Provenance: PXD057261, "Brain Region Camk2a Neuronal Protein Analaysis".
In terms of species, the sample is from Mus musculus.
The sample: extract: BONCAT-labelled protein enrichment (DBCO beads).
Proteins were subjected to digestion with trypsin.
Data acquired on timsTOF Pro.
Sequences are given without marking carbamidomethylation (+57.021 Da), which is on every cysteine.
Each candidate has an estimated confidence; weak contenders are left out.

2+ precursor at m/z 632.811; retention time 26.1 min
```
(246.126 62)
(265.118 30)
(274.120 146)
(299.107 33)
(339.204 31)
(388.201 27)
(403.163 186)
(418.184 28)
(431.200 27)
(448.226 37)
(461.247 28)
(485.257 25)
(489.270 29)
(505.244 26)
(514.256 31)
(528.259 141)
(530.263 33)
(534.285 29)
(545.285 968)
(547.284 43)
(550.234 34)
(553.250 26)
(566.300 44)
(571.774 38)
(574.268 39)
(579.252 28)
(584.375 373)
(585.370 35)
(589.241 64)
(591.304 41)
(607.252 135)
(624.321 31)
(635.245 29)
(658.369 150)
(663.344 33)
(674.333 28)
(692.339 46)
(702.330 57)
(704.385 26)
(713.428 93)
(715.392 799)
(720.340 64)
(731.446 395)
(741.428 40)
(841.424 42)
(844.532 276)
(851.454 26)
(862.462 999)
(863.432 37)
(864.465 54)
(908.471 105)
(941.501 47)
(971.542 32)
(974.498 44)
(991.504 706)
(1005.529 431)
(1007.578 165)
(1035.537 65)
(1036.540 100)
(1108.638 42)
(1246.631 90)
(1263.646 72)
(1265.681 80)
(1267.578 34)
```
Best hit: SWEFGIPLCR, near certain
Mods: only the fixed ones
Chemical formula: C58H85N15O15S
Calculated mass: 1263.6070 Da
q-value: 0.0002
Source protein: Dedicator of cytokinesis protein 3 (Dock3, Q8CIQ7)
Organism: Mus musculus
Precursor neutral mass: 1263.607 Da
Peak identities:
```
(246.126 62) <a2>
(265.118 30) <?>
(274.120 146) <b2>
(299.107 33) <?>
(339.204 31) <?>
(388.201 27) <?>
(403.163 186) <b3>
(418.184 28) <?>
(431.200 27) <y3-17>
(448.226 37) <y3>
(461.247 28) <?>
(485.257 25) <?>
(489.270 29) <?>
(505.244 26) <?>
(514.256 31) <?>
(528.259 141) <y4-17>
(530.263 33) <?>
(534.285 29) <?>
(545.285 968) <y4>
(547.284 43) <?>
(550.234 34) <b4>
(553.250 26) <?>
(566.300 44) <?>
(571.774 38) <?>
(574.268 39) <?>
(579.252 28) <?>
(584.375 373) <?>
(585.370 35) <?>
(589.241 64) <b5-18>
(591.304 41) <?>
(607.252 135) <b5>
(624.321 31) <?>
(635.245 29) <?>
(658.369 150) <y5>
(663.344 33) <?>
(674.333 28) <?>
(692.339 46) <a6>
(702.330 57) <b6-18>
(704.385 26) <?>
(713.428 93) <?>
(715.392 799) <y6>
(720.340 64) <b6>
(731.446 395) <?>
(741.428 40) <?>
(841.424 42) <?>
(844.532 276) <?>
(851.454 26) <?>
(862.462 999) <y7>
(863.432 37) <?>
(864.465 54) <?>
(908.471 105) <?>
(941.501 47) <?>
(971.542 32) <?>
(974.498 44) <?>
(991.504 706) <y8>
(1005.529 431) <?>
(1007.578 165) <?>
(1035.537 65) <?>
(1036.540 100) <?>
(1108.638 42) <?>
(1246.631 90) <?>
(1263.646 72) <?>
(1265.681 80) <?>
(1267.578 34) <?>
```
Probable co-eluting peptide: LFPGFDLETVK/2 at m/z 633.34, with y6 at 704.39, y7 at 851.45, y8 at 908.47, y9 at 1005.53